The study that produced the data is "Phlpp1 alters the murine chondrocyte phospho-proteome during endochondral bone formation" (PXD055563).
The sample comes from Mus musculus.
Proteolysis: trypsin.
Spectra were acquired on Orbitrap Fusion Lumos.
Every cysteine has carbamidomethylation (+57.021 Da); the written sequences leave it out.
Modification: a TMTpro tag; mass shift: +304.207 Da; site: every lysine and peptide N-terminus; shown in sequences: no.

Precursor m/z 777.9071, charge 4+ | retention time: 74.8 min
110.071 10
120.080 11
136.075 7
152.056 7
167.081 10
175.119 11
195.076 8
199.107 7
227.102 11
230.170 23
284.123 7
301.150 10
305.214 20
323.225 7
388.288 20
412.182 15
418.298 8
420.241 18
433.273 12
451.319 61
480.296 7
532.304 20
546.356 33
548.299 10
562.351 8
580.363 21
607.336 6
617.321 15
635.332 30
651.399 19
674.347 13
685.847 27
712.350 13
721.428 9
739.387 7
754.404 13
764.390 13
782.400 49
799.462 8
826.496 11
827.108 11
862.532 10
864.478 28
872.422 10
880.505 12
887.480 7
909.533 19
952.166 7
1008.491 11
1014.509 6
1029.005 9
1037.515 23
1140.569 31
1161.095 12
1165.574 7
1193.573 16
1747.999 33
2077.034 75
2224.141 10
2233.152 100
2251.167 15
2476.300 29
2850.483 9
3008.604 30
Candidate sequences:
- DQSFPEGQPS(+79.97)PLKETQAEK (0.99)
Modified residues: phosphorylation on S10 | Formula: C115[13C]21H218N27[15N]6O46P | Calculated monoisotopic mass: 3107.5998 Da | Precursor mass error: -0.2 ppm | Matched intensity: 36% | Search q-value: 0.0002 | Protein: ATP-dependent DNA helicase Q5 (Recql5, Q8VID5) | Residues: 827-845 | Protein's organism: Mus musculus | Precursor neutral mass: 3107.599 Da
What each peak is:
120.080,imm. F
284.123,int(PEG)
301.150,int(TQA)
305.214,intact tag
412.182,int(PEGQ)
420.241,b1
451.319,y1
548.299,b2
562.351,y2-H2O
580.363,y2
607.336,a3
617.321,b3-H2O
635.332,b3
651.399,y3
721.428,y7++
754.404,a4
764.390,b4-H2O
782.400,b4
826.496,y9++
880.505,y5
909.533,y11-H3PO4++
1008.491,b6
1165.574,b15++
1193.573,b8